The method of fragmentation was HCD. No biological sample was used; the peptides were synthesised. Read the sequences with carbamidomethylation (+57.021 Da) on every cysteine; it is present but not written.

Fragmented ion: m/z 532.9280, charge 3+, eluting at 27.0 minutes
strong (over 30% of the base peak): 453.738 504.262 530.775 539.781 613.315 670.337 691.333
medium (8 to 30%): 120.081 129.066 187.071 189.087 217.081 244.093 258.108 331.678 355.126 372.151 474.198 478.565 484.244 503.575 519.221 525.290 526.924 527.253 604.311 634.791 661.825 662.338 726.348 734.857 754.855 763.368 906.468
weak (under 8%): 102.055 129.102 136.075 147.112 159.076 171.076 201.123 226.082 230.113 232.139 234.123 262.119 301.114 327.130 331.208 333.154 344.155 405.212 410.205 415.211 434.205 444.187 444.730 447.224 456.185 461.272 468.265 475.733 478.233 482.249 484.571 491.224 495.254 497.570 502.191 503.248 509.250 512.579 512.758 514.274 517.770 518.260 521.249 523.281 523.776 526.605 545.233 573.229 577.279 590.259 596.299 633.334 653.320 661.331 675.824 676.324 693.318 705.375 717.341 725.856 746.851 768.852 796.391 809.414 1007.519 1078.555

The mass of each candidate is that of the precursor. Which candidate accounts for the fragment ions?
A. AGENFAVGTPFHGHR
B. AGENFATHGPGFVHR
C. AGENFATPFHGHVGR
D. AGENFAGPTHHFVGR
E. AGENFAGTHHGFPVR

C, that is, AGENFATPFHGHVGR. Matched fragment ions of the b and y series: 14 for A, 15 for B, 22 for C, 15 for D and 13 for E.

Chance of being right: 0.99
Interpreted peaks: y2 232.139, y3 331.208, y4 468.265, y5 525.290, y6^2+ 331.678, y7 809.414, y7^2+ 405.212, y8 906.468, y8^2+ 453.738, y9 1007.519, y9^2+ 504.262, y10 1078.555, y10^2+ 539.781, y11^2+ 613.315, y12^2+ 670.337, y12^3+ 447.224, y13^2+ 734.857, y14^2+ 763.368, y14^3+ 509.250, b2 129.066, b3 258.108, b4 372.151, b5 519.221, b6 590.259, y9-H2O^2+ 495.254, y10-H2O^2+ 530.775, y11-H2O^2+ 604.311, y12-H2O^2+ 661.331, y12-NH3^2+ 661.825, y13-H2O^2+ 725.856, y13-NH3^2+ 726.348, y14-NH3^2+ 754.855, b4-NH3 355.126, b5-NH3 502.191, b6-NH3 573.229, a3 230.113, a4 344.155, a5 491.224, prec-H2O^3+ 526.924, prec-NH3^3+ 527.253, internal GE-CO 159.076, internal GE 187.071, internal EN-H2O 226.082, internal NF-CO 234.123, internal EN 244.093, internal NF 262.119, internal GEN 301.114, internal NFA 333.154, internal NFAT 434.205, Imm-E 102.055, Imm-F 120.081